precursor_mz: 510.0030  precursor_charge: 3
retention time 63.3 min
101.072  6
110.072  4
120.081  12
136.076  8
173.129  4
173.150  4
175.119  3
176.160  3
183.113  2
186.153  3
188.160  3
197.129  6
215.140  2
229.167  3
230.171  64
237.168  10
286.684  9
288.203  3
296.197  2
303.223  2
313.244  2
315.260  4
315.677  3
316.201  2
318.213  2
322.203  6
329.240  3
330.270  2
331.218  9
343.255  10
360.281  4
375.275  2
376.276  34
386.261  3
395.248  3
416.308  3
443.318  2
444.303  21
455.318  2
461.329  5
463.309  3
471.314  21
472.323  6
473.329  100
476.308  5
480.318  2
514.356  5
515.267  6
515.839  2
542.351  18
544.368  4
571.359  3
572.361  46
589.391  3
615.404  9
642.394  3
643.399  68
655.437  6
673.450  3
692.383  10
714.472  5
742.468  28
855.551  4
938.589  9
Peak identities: {"376.28": "y1 +K(+229.16)", "473.33": "y2 +P", "237.17": "y2++", "673.45": "y4 +TV", "331.22": "b1 +(+229.16)-T", "444.30": "b2 +I", "572.36": "b3 +Q", "643.40": "b4 +A", "742.47": "b5 +V", "855.55": "b6 +L", "455.32": "y2-H2O", "655.44": "y4-H2O", "938.59": "b7-H2O", "303.22": "a1", "416.31": "a2", "544.37": "a3", "615.40": "a4", "714.47": "a5", "197.13": "internal-VP", "215.14": "internal-LT", "101.07": "imm(Q)", "230.17": "intact tag"}
Candidate sequences:
1) (+229.16)-TIQAVLTVPK(+229.16) 0.99
Molecular formula: C65[13C]8H128N14[15N]2O18
Precursor mass error: +4.6 ppm
Matched intensity: 69%
Protein match: Pigment epithelium-derived factor (Serpinf1, P97298)
Position in protein: 306-315
Measured neutral mass: 1526.987 Da

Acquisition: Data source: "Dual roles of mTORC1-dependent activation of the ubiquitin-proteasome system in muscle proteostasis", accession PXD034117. The sample was taken from Mus musculus. Sample conditions: material: skeletal muscle. Peptides were produced with trypsin as the protease. Spectra were acquired on Q Exactive HF.